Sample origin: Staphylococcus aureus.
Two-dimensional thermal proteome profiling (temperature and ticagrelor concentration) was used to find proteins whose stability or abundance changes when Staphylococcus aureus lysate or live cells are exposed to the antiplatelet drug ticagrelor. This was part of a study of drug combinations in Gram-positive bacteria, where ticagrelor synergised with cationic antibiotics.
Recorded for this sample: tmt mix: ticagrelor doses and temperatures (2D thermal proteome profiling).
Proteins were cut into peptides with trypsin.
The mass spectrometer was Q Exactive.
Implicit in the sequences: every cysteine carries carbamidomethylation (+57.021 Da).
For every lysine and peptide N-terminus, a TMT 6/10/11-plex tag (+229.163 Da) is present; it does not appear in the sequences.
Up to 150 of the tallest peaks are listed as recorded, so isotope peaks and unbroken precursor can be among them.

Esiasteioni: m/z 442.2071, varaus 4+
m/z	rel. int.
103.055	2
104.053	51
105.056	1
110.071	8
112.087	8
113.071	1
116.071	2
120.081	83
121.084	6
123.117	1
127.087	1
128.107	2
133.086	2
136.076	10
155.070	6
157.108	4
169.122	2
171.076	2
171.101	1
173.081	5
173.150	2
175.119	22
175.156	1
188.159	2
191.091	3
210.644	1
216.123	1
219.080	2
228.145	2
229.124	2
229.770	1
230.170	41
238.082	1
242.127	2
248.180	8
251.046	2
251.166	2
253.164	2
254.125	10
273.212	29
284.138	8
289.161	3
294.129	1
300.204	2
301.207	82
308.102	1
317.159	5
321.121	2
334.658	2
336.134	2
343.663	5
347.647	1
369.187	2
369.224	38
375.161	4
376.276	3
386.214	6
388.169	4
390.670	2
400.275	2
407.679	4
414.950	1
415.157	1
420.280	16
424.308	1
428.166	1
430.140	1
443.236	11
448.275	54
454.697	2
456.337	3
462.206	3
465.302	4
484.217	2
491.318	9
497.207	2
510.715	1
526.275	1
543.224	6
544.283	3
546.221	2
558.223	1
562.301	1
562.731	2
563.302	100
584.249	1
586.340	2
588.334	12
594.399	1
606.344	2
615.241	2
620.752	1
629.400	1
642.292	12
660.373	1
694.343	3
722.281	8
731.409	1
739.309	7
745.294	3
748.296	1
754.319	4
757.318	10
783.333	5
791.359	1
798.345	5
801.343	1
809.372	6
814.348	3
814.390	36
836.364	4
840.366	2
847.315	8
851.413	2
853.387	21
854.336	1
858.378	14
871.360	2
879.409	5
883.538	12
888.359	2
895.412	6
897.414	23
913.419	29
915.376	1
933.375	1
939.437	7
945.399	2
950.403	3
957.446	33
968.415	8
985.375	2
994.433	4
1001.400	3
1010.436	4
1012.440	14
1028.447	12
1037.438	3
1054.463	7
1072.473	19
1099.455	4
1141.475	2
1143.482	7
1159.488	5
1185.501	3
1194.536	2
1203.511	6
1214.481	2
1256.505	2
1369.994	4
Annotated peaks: no ion series assigned
Assignment: no peptide assigned
Observed mass: 1764.799 Da